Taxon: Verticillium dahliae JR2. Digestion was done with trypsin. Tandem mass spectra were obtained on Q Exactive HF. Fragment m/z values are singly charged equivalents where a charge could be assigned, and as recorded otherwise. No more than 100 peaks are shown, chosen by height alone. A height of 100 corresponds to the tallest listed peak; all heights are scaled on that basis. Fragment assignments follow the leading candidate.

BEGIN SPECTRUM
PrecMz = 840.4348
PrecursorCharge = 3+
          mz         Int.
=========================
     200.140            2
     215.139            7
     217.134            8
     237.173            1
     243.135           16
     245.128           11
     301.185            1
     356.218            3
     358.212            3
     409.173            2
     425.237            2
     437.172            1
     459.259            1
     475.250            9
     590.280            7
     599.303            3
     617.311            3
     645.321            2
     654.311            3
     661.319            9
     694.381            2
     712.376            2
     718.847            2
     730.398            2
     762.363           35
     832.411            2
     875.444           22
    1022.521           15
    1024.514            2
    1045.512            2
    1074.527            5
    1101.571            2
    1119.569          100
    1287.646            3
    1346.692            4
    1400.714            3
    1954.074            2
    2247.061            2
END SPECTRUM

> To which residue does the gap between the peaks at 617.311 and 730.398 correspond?
A difference of 113.087 is observed; it matches leucine or isoleucine (L/I), residue mass 113.084.

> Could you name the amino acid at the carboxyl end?
K = lysine.

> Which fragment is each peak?
y(11)	1119.569
y(8)	762.363
y(9)	875.444
b(2)	243.135
y(10)	1022.521
int(PF)	245.128
y(5)	475.250
y(7)	661.319
int(PF-CO)	217.134
a(2)	215.139
y(6)	590.280
b(10)	1074.527
y(13)	1346.692
b(6)	617.311
int(LPF)	358.212
b(3)	356.218
b(12)	1287.646
b(13)	1400.714
b(6)-H2O	599.303
b(7)-H2O	712.376
y(11)-H2O	1101.571
int(PFITAD)	645.321
b(7)	730.398
b(4)-H2O	425.237
y(3)	301.185
int(PFIT)	459.259

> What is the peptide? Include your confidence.
IELSSSLQTDVNLPFITADSSGPK
ID confidence: almost certain, 99%